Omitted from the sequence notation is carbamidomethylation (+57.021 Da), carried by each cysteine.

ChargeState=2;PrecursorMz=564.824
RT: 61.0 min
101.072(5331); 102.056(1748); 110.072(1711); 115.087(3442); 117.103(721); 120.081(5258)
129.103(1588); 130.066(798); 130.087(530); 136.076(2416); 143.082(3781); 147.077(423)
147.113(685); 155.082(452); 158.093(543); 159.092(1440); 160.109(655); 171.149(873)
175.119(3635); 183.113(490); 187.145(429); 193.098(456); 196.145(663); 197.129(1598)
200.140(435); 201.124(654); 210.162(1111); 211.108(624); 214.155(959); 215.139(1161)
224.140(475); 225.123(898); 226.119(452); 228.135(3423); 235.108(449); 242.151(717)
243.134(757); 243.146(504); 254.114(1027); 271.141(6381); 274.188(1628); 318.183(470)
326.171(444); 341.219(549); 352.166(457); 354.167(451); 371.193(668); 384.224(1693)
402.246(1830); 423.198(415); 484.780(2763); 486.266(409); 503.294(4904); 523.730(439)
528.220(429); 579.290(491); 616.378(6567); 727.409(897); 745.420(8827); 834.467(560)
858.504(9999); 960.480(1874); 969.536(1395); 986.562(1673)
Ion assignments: 101.072 is immonium Q, 102.056 is immonium E, 115.087 is a1, 143.082 is b1, 158.093 is y1-17, 175.119 is y1, 187.145 is internal LT-28, 197.129 is internal LT-18, 200.140 is internal QV-28, 214.155 is internal QL-28, 215.139 is internal LT, 225.123 is internal LE-18, 228.135 is internal QV, 242.151 is internal QL, 243.134 is internal LE, 243.146 is a2, 254.114 is b2-17, 271.141 is b2, 274.188 is y2, 371.193 is internal QLE, 384.224 is b3, 402.246 is y3, 484.780 is y8-18^2, 486.266 is y4-17, 503.294 is y4, 616.378 is y5, 745.420 is y6, 858.504 is y7, 969.536 is y8-17, 986.562 is y8
Candidates, best first: {"(+43.01)-VQLELTQVR": 0.90}
Modifications: carbamylation on the N-terminus | Chemical formula: C48H85N15O16 | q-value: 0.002 | Protein: Myosin heavy chain, striated muscle-like isoform X1 (LOC116299520, A0A6P8IE54) | Location: 1551-1559 | Precursor neutral mass: 1127.633 Da

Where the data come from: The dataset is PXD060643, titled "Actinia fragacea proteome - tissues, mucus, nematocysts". The sample derives from Actinia fragacea. Experimental condition: extract: SDT buffer protein extract, trypsin digest. The sample was digested using trypsin. Acquisition details: instrument Q Exactive HF, fragmentation HCD.